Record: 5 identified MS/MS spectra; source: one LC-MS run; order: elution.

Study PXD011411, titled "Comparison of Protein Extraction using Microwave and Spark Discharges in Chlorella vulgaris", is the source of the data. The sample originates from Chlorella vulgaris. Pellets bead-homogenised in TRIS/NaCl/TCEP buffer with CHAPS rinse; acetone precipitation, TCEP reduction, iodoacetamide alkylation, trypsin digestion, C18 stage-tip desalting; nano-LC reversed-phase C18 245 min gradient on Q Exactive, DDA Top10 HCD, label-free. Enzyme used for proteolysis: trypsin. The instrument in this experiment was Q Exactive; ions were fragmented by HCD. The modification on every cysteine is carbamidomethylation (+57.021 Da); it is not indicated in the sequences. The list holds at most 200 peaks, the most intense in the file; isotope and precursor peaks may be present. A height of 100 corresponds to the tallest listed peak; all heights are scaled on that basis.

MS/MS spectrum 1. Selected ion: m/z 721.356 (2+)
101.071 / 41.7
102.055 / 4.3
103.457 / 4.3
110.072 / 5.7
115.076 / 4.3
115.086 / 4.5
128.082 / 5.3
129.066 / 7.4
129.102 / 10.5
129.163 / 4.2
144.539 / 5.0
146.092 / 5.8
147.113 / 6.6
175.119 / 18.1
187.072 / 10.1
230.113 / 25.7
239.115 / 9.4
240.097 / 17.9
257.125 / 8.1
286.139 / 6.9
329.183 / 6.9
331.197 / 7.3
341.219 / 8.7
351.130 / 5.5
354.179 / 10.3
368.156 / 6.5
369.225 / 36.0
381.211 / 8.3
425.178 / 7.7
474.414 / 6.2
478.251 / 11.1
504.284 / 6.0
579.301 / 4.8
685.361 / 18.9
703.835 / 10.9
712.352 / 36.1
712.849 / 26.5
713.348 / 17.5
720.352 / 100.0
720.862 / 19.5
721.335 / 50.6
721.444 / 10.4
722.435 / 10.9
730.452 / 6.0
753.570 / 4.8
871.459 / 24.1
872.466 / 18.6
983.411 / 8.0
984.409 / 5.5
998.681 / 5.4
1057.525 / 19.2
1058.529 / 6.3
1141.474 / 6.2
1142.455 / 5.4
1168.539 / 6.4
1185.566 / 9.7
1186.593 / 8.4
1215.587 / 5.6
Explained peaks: 101.071 (a1) | 102.055 (imm. E) | 175.119 (y1) | 187.072 (GE internal) | 239.115 (b2-H2O) | 240.097 (b2-NH3) | 257.125 (b2) | 368.156 (b3-NH3) | 369.225 (y3) | 425.178 (b4-NH3) | 685.361 (y6) | 712.352 (prec-H2O(2+)) | 712.849 (prec-H2O(2+) 13C) | 713.348 (prec-H2O(2+) 13C2) | 871.459 (y8) | 872.466 (y8 13C) | 1057.525 (y10) | 1058.529 (y10 13C)
First choice: QQQGESVTSQPPR [probable]
PTMs: none
Elemental formula: C58H96N20O23
Calculated monoisotopic mass: 1440.6957 Da
Protein: DUF3054 domain-containing protein (D9Q98_001252, A0A9D4Z2G1)
Protein positions: 38-50
Organism: Chlorella vulgaris
Precursor neutral mass: 1440.697 Da

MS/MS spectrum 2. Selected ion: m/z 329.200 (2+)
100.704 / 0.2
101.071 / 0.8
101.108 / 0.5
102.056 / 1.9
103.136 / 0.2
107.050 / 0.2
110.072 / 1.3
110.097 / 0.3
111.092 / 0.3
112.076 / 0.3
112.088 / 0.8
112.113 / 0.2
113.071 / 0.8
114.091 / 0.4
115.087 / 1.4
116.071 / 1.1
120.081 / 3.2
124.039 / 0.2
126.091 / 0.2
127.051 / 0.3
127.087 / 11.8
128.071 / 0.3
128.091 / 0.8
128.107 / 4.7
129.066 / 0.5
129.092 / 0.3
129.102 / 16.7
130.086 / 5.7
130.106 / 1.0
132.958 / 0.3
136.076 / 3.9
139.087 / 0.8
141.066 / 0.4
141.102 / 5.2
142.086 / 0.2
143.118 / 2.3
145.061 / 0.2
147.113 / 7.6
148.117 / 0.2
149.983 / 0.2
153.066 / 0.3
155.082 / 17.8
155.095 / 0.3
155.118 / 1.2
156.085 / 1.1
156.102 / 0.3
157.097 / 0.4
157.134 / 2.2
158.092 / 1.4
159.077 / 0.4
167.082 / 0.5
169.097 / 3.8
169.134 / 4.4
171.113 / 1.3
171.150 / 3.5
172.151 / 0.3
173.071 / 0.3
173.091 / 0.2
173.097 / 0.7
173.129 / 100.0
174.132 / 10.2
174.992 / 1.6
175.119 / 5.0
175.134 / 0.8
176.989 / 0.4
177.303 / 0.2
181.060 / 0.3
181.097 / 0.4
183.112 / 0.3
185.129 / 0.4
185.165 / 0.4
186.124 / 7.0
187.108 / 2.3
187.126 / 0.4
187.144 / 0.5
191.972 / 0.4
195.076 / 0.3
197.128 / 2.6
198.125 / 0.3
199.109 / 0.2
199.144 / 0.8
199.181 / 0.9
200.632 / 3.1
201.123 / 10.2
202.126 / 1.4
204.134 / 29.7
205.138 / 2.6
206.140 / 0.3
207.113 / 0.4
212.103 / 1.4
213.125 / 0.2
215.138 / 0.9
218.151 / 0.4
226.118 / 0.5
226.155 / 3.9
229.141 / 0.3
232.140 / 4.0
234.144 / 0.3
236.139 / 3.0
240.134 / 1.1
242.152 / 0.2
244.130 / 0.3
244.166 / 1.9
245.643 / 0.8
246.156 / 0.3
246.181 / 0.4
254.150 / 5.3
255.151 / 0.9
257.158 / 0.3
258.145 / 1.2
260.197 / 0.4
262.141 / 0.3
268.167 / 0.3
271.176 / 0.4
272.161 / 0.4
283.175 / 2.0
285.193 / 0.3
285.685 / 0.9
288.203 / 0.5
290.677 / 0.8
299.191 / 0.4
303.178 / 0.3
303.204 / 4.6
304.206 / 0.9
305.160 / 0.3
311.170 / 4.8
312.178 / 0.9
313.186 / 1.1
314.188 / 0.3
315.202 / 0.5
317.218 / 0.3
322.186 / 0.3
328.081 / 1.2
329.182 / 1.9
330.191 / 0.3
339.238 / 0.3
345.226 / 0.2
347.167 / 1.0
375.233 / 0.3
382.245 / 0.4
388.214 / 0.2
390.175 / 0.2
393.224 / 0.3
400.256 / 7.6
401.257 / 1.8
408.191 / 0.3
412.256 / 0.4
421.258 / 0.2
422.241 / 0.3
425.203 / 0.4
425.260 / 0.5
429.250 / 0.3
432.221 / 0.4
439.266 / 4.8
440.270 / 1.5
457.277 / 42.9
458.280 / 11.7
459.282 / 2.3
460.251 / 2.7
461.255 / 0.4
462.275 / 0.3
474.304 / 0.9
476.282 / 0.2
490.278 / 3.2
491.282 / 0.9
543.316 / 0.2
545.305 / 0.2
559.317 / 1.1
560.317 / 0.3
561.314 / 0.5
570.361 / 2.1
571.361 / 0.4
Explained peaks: 101.108 (imm. K) | 127.087 (GP-CO internal) | 128.091 (GP-CO internal 13C) | 129.102 (y1-H2O) | 130.086 (y1-NH3) | 130.106 (y1-H2O 13C) | 143.118 (LG-CO internal) | 147.113 (y1) | 148.117 (y1 13C) | 155.082 (GP internal) | 156.085 (GP internal 13C) | 157.097 (VG internal) | 169.134 (PV-CO internal) | 171.113 (LG internal) | 173.129 (a2) | 174.132 (a2 13C) | 175.134 (a2 13C2) | 183.112 (b2-H2O) | 186.124 (y2-H2O) | 187.108 (y2-NH3) | 187.126 (y2-H2O 13C) | 197.128 (PV internal) | 200.632 (y4(2+)) | 201.123 (b2) | 202.126 (b2 13C) | 204.134 (y2) | 205.138 (y2 13C) | 206.140 (y2 13C2) | 229.141 (y5(2+)) | 240.134 (b3-H2O) | 254.150 (GPV internal) | 255.151 (GPV internal 13C) | 258.145 (b3) | 268.167 (LGP internal) | 285.193 (y3-H2O) | 285.685 (y6(2+)) | 303.204 (y3) | 304.206 (y3 13C) | 311.170 (GPVG internal) | 382.245 (y4-H2O) | 400.256 (y4) | 401.257 (y4 13C) | 457.277 (y5) | 458.280 (y5 13C) | 459.282 (y5 13C2) | 570.361 (y6) | 571.361 (y6 13C)
First choice: SLGPVGK [probable]
PTMs: none
Elemental formula: C29H52N8O9
Calculated monoisotopic mass: 656.3857 Da
Protein: peptidylprolyl isomerase (D9Q98_005486, A0A9D4TM31)
Protein positions: 121-127
Organism: Chlorella vulgaris
Precursor neutral mass: 656.385 Da

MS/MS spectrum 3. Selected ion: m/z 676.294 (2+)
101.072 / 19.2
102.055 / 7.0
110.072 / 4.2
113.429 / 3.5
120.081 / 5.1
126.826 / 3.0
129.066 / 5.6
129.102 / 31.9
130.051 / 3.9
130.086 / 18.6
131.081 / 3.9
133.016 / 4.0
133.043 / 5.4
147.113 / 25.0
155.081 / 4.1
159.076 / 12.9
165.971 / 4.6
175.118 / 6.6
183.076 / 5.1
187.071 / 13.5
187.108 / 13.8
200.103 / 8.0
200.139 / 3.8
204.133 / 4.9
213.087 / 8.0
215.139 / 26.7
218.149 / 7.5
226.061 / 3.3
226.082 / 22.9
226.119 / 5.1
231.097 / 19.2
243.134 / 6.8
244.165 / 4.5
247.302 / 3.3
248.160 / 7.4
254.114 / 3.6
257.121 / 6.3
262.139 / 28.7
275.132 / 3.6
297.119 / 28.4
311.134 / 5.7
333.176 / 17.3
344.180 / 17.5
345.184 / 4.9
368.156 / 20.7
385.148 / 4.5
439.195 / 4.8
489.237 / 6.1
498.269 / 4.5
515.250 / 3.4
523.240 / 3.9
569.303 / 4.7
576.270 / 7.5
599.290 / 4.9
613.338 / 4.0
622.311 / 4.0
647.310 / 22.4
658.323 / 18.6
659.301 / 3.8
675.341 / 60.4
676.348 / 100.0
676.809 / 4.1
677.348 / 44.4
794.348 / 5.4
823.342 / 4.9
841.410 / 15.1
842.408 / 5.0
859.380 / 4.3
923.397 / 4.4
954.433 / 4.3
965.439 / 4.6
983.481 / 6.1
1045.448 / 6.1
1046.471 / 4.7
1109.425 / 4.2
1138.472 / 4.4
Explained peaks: 102.055 (a1) | 175.118 (y1) | 215.139 (a2) | 243.134 (b2) | 489.237 (y5) | 576.270 (y6) | 647.310 (y7) | 794.348 (y8) | 923.397 (y9) | 1045.448 (y11-CH4SO)
First choice: EIADEM[Oxidation]ASGEAGR [probable]
PTMs: oxidation on M6
Elemental formula: C52H86N16O24S
Calculated monoisotopic mass: 1350.5722 Da
Protein: glycine--tRNA ligase (D9Q98_006343, A0A9D4TK45)
Protein positions: 947-959
Organism: Chlorella vulgaris
Precursor neutral mass: 1350.573 Da

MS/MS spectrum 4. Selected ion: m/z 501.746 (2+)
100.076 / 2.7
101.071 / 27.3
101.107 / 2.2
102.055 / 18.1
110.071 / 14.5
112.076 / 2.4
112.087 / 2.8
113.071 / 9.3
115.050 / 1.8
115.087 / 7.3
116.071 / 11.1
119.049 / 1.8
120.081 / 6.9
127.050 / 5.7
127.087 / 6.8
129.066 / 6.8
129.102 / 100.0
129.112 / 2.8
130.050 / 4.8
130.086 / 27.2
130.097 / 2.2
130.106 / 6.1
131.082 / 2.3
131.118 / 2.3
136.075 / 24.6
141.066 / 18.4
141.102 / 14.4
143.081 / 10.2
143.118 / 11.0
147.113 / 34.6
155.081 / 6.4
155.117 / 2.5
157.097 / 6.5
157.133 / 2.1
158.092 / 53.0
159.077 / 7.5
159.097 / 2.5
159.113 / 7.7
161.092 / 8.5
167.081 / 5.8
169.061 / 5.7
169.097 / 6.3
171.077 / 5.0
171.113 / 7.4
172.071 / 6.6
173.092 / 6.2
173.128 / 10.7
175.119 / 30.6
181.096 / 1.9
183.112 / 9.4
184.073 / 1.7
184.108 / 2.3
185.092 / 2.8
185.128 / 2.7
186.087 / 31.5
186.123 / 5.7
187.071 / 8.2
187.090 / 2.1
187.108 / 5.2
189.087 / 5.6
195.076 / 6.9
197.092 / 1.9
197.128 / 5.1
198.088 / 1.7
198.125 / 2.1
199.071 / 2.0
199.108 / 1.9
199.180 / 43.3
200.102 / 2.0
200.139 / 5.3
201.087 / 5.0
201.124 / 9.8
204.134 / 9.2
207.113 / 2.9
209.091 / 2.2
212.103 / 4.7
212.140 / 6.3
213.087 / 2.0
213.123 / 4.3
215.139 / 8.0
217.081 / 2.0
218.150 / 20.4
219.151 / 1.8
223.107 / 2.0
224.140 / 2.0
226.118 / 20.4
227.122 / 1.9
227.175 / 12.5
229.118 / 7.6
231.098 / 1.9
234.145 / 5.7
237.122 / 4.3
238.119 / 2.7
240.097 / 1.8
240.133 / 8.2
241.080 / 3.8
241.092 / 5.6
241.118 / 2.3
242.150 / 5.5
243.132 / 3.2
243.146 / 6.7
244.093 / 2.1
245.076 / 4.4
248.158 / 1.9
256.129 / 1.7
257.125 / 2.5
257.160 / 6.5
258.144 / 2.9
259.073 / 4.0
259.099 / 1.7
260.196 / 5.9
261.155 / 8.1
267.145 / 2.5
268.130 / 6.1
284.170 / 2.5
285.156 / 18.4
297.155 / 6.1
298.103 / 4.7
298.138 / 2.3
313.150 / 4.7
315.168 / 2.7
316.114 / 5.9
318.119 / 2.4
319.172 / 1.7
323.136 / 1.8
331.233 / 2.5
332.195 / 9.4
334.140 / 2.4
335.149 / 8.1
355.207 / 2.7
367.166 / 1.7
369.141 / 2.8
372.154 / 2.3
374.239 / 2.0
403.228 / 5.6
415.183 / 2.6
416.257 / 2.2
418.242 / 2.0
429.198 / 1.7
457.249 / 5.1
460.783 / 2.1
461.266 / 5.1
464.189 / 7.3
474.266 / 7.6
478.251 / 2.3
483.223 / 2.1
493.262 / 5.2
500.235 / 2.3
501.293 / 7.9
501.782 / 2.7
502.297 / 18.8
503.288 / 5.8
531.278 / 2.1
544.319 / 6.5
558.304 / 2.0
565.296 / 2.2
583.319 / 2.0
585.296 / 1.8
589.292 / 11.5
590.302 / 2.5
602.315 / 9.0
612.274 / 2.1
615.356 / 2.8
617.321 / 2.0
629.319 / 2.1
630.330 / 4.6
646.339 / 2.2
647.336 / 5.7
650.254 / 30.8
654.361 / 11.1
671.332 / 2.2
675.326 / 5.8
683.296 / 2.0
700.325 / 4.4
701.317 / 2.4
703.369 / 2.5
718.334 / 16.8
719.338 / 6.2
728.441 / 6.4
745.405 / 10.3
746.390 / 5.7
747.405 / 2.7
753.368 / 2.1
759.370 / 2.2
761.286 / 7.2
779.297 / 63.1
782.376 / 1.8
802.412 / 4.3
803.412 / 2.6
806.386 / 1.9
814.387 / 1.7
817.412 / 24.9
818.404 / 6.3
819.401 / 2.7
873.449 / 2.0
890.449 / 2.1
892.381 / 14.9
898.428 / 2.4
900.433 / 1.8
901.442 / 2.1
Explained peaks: 101.071 (imm. Q) | 101.107 (imm. K) | 102.055 (a1) | 129.102 (y1-H2O) | 130.086 (y1-NH3) | 147.113 (y1) | 173.092 (a2) | 186.123 (y2-H2O) | 187.108 (y2-NH3) | 201.087 (b2) | 204.134 (y2) | 243.146 (y3-H2O) | 261.155 (y3) | 315.168 (y4-NH3) | 332.195 (y4) | 403.228 (y5) | 474.266 (y6) | 802.412 (y9) | 803.412 (y9 13C) | 873.449 (y10)
First choice: EAEQAAAAGGK [probable]
PTMs: none
Elemental formula: C40H67N13O17
Calculated monoisotopic mass: 1001.4778 Da
Protein: Uncharacterized protein (D9Q98_003657, A0A9D4TTI3)
Protein positions: 503-513
Organism: Chlorella vulgaris
Precursor neutral mass: 1001.477 Da

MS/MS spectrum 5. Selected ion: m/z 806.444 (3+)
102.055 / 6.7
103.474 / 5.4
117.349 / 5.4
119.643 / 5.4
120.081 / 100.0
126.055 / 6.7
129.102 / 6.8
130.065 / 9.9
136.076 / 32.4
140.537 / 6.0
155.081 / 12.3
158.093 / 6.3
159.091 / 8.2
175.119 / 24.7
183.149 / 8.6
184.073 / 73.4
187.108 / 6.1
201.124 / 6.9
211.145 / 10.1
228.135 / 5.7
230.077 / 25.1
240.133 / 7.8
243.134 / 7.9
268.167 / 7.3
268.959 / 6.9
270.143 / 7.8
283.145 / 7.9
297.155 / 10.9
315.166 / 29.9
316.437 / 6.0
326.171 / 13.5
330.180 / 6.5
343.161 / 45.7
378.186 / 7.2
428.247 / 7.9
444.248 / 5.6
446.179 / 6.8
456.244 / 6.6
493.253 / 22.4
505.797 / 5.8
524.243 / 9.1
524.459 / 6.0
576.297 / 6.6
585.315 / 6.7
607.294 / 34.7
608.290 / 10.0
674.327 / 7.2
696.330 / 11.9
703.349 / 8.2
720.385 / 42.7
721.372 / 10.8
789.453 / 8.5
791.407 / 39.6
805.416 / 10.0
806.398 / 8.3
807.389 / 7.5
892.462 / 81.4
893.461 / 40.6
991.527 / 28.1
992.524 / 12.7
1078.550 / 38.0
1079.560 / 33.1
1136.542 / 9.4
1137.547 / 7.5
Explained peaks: 120.081 (imm. F) | 155.081 (GP internal) | 158.093 (y1-NH3) | 175.119 (y1) | 183.149 (PL-CO internal) | 187.108 (SV internal) | 201.124 (SL internal) | 211.145 (PL internal) | 228.135 (LN internal) | 230.077 (b3) | 268.167 (GPL internal) | 315.166 (a4) | 343.161 (b4) | 428.247 (a5) | 456.244 (b5) | 493.253 (y5) | 607.294 (y6) | 703.349 (y7-NH3) | 720.385 (y7) | 791.407 (y8) | 892.462 (y9) | 893.461 (y9 13C) | 991.527 (y10) | 992.524 (y10 13C)
First choice: GGDIIGSLVGPLFLSVTALNGFGGR [probable]
PTMs: none
Elemental formula: C110H177N29O32
Calculated monoisotopic mass: 2416.3114 Da
Protein: Uncharacterized protein (D9Q98_005070, A0A9D4TNL1)
Protein positions: 109-133
Organism: Chlorella vulgaris
Precursor neutral mass: 2416.310 Da